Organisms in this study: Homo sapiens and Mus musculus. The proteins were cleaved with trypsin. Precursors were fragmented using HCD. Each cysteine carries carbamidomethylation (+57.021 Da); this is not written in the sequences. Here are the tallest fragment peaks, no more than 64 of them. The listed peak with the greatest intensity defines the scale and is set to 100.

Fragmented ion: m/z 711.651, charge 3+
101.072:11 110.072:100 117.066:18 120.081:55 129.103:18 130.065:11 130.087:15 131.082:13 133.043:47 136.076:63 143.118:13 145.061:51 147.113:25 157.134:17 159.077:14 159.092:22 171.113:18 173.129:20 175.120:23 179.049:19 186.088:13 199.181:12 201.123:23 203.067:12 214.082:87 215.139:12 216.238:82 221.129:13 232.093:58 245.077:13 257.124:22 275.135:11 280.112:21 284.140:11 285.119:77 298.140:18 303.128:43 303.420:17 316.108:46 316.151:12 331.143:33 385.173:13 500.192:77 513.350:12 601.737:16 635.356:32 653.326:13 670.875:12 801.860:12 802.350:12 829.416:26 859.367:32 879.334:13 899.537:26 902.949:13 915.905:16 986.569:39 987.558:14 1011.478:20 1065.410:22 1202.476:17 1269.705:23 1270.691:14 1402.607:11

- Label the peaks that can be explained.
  {"Imm-H": 110.072, "a2": 117.066, "internal SA-28": 131.082, "Imm-C(cam)": 133.043, "Imm-Y": 136.076, "b2": 145.061, "internal SA": 159.077, "Imm-W": 159.092, "internal SI-28": 173.129, "y1": 179.049, "internal SI": 201.123, "internal DS": 203.067, "b3-18": 214.082, "b3": 232.093, "a4": 275.135, "b4-18": 285.119, "internal IDS-18": 298.140, "b4": 303.128, "y2": 316.108, "internal IDS": 316.151, "y4": 500.192, "y9(2+)": 601.737, "y13(2+)": 801.860, "y14(2+)": 859.367, "y7": 879.334, "y15(2+)": 915.905, "y8": 1065.410, "y9": 1202.476, "y11": 1402.607}

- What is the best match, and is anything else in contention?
  SGSAIDSISLHWDTYPSHC (confidence 0.99)

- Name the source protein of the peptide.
  Zymogen granule membrane protein 16 (Zg16, Q8K0C5, Mus musculus), residues 146 to 164.

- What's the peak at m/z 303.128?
  m/z 303.128, ion b4, the first 4 residues (SGSA), charge 1+.